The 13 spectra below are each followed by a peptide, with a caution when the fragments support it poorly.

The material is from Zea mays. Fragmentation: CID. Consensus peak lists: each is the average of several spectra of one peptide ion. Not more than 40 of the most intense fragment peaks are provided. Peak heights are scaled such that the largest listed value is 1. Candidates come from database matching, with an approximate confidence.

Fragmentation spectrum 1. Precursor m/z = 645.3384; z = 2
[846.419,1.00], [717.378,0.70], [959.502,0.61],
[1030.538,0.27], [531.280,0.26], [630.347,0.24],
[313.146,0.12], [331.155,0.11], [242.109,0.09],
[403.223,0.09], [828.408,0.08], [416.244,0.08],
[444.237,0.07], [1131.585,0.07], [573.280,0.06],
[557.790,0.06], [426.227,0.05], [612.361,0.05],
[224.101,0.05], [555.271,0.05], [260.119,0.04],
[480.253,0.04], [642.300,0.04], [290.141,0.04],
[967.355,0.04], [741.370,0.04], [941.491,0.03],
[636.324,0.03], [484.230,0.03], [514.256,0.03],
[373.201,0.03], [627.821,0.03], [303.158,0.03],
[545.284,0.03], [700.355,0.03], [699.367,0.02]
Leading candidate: ASTALESVQLDR
Assignment confidence: 99%
Ion assignments: y2 290.14 | y3 403.22 | y4 531.28 | y5 630.35 | y6 717.38 | y7 846.42 | y8 959.50 | y8++ 480.25 | y9 1030.54 | y10 1131.59 | b3 260.12 | b4 331.16 | b5 444.24 | b6 573.28 | y4-NH3 514.26 | y6-H2O 699.37 | y6-NH3 700.36 | y7-H2O 828.41 | y8-H2O 941.49 | b3-H2O 242.11 | b4-H2O 313.15 | b5-H2O 426.23 | b6-H2O 555.27 | b7-H2O 642.30 | b8-H2O 741.37 | a4 303.16 | a5 416.24 | a6 545.28 | precursor-H2O++ 636.32 | STAL internal 373.20

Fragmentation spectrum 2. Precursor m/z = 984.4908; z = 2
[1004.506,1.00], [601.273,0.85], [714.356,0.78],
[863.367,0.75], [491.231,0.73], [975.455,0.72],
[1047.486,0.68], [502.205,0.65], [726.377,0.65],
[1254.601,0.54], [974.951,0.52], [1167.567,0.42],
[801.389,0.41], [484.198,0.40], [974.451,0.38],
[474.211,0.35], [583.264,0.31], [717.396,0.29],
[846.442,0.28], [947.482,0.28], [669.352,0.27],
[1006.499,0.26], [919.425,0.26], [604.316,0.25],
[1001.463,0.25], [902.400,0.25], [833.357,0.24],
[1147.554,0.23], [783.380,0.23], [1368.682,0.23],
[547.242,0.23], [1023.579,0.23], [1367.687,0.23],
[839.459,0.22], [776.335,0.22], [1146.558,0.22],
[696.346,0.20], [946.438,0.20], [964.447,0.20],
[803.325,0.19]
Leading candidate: AEDSVVLSYGTELIGMQR
Assignment confidence: 99%
Ion assignments: y4 491.23 | y5 604.32 | y6 717.40 | y7 846.44 | y8 947.48 | y9 1004.51 | y10 1167.57 | y11 1254.60 | y12 1367.69 | b5 502.21 | b6 601.27 | b7 714.36 | b8 801.39 | b9 964.45 | y4-NH3 474.21 | b5-H2O 484.20 | b6-H2O 583.26 | b7-H2O 696.35 | b8-H2O 783.38 | b9-H2O 946.44 | y12 13C 1368.68

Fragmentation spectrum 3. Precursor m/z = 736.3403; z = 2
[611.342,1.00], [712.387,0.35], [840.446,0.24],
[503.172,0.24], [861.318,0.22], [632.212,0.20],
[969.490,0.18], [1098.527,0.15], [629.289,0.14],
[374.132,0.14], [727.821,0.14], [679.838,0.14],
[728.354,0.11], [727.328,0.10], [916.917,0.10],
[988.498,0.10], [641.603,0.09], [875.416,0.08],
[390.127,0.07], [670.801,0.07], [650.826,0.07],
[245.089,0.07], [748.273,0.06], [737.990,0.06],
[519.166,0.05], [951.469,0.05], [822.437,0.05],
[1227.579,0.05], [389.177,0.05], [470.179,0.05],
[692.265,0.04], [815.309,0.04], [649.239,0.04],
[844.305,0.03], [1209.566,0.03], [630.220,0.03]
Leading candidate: [Acetyl]-AMEEEQTPPELR
Assignment confidence: 99%
Ion assignments: y5 611.34 | y6 712.39 | y7 840.45 | y8 969.49 | y9 1098.53 | y10 1227.58 | b2 245.09 | b3 374.13 | b4 503.17 | b5 632.21 | b7 861.32 | y7-H2O 822.44 | y8-H2O 951.47 | y10-H2O 1209.57 | y11-H2O++ 670.80 | precursor-H2O++ 727.33 | precursor-NH3++ 727.82 | MEE internal 390.13 | MEEE internal 519.17

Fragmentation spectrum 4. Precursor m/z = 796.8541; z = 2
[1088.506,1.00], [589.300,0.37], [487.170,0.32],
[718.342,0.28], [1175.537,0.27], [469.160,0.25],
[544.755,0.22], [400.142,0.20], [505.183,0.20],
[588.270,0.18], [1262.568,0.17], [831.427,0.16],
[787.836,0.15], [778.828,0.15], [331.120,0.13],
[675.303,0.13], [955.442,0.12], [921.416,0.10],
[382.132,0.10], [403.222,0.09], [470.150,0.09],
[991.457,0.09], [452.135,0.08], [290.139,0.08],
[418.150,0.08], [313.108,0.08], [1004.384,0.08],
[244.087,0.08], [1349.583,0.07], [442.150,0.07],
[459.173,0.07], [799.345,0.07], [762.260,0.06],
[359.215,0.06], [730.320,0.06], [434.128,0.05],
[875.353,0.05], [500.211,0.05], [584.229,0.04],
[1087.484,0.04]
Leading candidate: DGASSSPC[Carbamidomethyl]LEWLDR
Assignment confidence: 99%
Ion assignments: y2 290.14 | y3 403.22 | y4 589.30 | y5 718.34 | y6 831.43 | y7 991.46 | y8 1088.51 | y8++ 544.76 | y9 1175.54 | y9++ 588.27 | y10 1262.57 | y11 1349.58 | y11++ 675.30 | b3 244.09 | b4 331.12 | b5 418.15 | b6 505.18 | b8 762.26 | b9 875.35 | b10 1004.38 | y13-H2O++ 730.32 | b4-H2O 313.11 | b5-H2O 400.14 | b6-H2O 487.17 | b7-H2O 584.23 | precursor-H2O++ 787.84 | PC[Carbamidomethyl]LE internal 500.21

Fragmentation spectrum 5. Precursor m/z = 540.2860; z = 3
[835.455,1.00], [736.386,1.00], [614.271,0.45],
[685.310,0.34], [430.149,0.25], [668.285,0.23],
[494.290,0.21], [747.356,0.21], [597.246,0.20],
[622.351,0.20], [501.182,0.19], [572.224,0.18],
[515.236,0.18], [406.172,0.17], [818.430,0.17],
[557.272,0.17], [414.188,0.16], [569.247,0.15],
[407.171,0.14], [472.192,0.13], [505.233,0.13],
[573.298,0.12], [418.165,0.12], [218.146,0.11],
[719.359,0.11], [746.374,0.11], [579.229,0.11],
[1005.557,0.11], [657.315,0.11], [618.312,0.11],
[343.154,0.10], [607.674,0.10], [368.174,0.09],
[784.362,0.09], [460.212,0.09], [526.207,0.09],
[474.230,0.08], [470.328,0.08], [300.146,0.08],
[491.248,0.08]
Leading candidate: AENDLAAVVNQYIAK
Assignment confidence: 99%
Ion assignments: y2 218.15 | y4 494.29 | y5 622.35 | y6 736.39 | y7 835.46 | y9 1005.56 | b4 430.15 | b6 614.27 | b7 685.31 | b8 784.36 | y6-NH3 719.36 | y7-NH3 818.43 | b5-NH3 526.21 | b6-NH3 597.25 | b7-NH3 668.29 | a7 657.32 | DLA internal 300.15 | NDL internal 343.15 | NQY internal 406.17 | NDLA internal 414.19 | ENDL internal 472.19 | VNQY internal 505.23

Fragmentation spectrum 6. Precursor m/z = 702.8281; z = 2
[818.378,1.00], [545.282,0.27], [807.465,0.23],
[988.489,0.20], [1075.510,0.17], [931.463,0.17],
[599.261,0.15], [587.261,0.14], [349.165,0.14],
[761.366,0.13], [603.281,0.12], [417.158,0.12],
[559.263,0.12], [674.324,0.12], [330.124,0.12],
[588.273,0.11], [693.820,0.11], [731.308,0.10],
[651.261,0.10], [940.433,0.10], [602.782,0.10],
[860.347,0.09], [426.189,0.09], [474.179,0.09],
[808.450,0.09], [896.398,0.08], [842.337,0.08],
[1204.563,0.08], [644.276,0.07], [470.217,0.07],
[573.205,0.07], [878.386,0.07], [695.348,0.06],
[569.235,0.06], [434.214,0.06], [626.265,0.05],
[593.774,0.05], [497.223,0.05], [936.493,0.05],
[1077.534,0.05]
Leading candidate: AEESGIGSEPVN[Deamidated]SK
Assignment confidence: 99%
Ion assignments: y3 349.17 | y5 545.28 | y6 674.32 | y7 761.37 | y8 818.38 | y9 931.46 | y10 988.49 | y11 1075.51 | y12 1204.56 | y12++ 602.78 | b3 330.12 | b4 417.16 | b5 474.18 | b6 587.26 | b7 644.28 | b8 731.31 | b9 860.35 | y12-H2O++ 593.77 | b6-H2O 569.24 | b7-H2O 626.27 | b9-H2O 842.34 | a6 559.26 | precursor-H2O++ 693.82 | y12++ 13C 603.28

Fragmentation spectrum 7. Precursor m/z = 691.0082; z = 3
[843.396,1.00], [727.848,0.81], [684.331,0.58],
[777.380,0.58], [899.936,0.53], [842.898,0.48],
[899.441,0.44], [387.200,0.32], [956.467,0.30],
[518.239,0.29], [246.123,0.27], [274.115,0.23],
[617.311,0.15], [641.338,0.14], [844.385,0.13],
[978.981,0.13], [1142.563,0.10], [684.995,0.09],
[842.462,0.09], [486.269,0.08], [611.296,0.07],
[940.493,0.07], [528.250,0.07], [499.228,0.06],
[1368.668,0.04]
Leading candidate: C[Carbamidomethyl]LLMVSPGAWLSDLSHER
Assignment confidence: 99%
Ion assignments: y4 528.25 | y5 641.34 | y7 843.40 | y8 956.47 | y9 1142.56 | y12++ 684.33 | y13++ 727.85 | y14++ 777.38 | y15++ 842.90 | y16++ 899.44 | b2 274.12 | b3 387.20 | b4 518.24 | b5 617.31 | a2 246.12 | precursor-H2O+++ 685.00 | y7 13C 844.39 | y16++ 13C 899.94

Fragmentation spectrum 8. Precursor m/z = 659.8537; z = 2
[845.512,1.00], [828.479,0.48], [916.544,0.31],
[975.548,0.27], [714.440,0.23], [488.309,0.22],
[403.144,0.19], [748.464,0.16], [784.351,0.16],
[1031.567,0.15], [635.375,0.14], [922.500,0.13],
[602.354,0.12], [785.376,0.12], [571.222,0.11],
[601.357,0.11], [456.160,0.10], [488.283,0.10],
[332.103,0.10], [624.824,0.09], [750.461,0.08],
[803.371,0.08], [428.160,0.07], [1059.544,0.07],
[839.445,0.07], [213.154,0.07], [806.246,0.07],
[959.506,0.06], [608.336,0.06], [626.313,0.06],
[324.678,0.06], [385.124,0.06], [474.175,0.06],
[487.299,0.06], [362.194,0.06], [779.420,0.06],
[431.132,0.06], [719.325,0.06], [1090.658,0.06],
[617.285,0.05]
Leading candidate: ASEDAPLFILSR
Assignment confidence: 99%
Ion assignments: y4 488.31 | y5 635.38 | y6 748.46 | y7 845.51 | y8 916.54 | y9 1031.57 | b4 403.14 | b5 474.18 | b6 571.22 | y7-NH3 828.48 | b4-H2O 385.12 | b5-H2O 456.16 | SED internal 332.10

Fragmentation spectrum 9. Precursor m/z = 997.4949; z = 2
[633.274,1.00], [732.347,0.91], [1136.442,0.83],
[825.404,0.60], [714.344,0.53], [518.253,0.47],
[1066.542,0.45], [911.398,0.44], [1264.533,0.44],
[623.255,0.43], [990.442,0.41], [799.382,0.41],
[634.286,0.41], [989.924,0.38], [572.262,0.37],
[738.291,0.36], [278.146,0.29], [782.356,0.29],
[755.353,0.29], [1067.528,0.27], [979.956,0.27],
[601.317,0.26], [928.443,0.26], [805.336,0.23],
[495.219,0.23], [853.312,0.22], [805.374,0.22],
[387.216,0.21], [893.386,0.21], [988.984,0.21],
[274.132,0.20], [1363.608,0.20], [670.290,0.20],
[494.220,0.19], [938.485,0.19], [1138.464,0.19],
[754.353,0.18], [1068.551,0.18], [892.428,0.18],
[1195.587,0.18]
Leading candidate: AN[Deamidated]LSNANLEGALATGNTSFK
Assignment confidence: 50%
Other contenders: ANLSN[Deamidated]ANLEGALATGNTSFK - 40%
Too few site-determining ions to place the modification firmly.
Ion assignments, taking the likeliest candidate: y8 825.40 | y9 938.49 | y11 1066.54 | y12 1195.59 | b6 572.26 | b8 799.38 | b8-NH3 782.36 | b9-NH3 911.40 | precursor-NH3++ 988.98 | y11 13C 1067.53

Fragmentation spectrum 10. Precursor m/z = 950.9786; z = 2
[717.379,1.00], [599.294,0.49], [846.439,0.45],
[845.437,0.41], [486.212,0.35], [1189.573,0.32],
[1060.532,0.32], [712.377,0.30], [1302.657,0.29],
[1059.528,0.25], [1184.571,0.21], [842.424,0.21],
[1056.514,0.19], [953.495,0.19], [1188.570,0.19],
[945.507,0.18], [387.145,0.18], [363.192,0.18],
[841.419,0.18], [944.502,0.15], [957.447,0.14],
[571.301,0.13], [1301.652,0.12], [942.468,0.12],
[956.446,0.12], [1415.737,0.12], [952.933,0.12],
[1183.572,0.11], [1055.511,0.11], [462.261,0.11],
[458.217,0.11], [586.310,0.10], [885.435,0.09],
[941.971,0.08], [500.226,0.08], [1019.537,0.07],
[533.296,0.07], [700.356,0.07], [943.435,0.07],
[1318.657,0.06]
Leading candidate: AEGEVILEDVQ[Deamidated]PSAVSTR
Assignment confidence: 99%
Ion assignments: y3 363.19 | y4 462.26 | y5 533.30 | y7 717.38 | y13 1415.74 | b4 387.15 | b5 486.21 | b6 599.29 | b7 712.38 | b8 841.42 | b9 956.45 | b10 1055.51 | y7-NH3 700.36 | y16-NH3++ 842.42 | a5 458.22 | a6 571.30 | precursor-H2O++ 941.97 | precursor-H2O++ 13C 942.47 | b9 13C 957.45

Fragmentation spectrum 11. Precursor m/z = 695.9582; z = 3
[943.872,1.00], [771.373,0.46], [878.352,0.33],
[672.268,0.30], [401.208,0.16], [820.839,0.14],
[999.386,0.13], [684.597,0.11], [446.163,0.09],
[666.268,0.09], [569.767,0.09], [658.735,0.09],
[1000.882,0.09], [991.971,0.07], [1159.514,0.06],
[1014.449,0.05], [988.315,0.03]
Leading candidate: AQMDTDEHGSDGAPC[Carbamidomethyl]IPER
Assignment confidence: 90%
Ion assignments: y3 401.21 | y6 771.37 | y9 1014.45 | y15++ 820.84 | y16++ 878.35 | y17++ 943.87 | y18+++ 672.27 | b4 446.16 | y18-NH3++ 999.39

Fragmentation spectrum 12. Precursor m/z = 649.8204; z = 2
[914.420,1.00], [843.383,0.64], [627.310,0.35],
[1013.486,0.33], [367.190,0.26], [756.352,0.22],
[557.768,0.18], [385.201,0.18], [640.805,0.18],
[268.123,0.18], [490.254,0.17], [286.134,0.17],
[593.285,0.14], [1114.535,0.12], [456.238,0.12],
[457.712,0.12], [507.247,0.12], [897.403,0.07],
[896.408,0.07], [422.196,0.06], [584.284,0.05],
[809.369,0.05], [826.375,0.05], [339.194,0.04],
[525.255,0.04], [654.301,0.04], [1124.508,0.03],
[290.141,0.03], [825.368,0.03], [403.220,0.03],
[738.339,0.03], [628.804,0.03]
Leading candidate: [Acetyl]-AATVASEHSIDR
Assignment confidence: 99%
Ion assignments: y2 290.14 | y3 403.22 | y4 490.25 | y5 627.31 | y6 756.35 | y7 843.38 | y7++ 422.20 | y8 914.42 | y8++ 457.71 | y9 1013.49 | y9++ 507.25 | y10 1114.54 | y10++ 557.77 | y11++ 593.29 | b3 286.13 | b4 385.20 | b5 456.24 | b8 809.37 | b9 896.41 | b11 1124.51 | y6-H2O 738.34 | y7-H2O 825.37 | y8-NH3 897.40 | y11-H2O++ 584.28 | b3-H2O 268.12 | b4-H2O 367.19 | b6-H2O 525.26 | b7-H2O 654.30 | precursor-H2O++ 640.81

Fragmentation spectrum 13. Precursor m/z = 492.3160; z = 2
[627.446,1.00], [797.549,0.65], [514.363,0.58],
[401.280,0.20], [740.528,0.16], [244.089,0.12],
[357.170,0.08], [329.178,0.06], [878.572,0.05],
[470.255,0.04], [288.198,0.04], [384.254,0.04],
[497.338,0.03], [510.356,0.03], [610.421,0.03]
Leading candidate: DAGLLLILR
Assignment confidence: 99%
Ion assignments: y2 288.20 | y3 401.28 | y4 514.36 | y5 627.45 | y6 740.53 | y7 797.55 | b3 244.09 | b4 357.17 | b5 470.26 | y3-NH3 384.25 | y4-NH3 497.34 | y5-NH3 610.42 | a4 329.18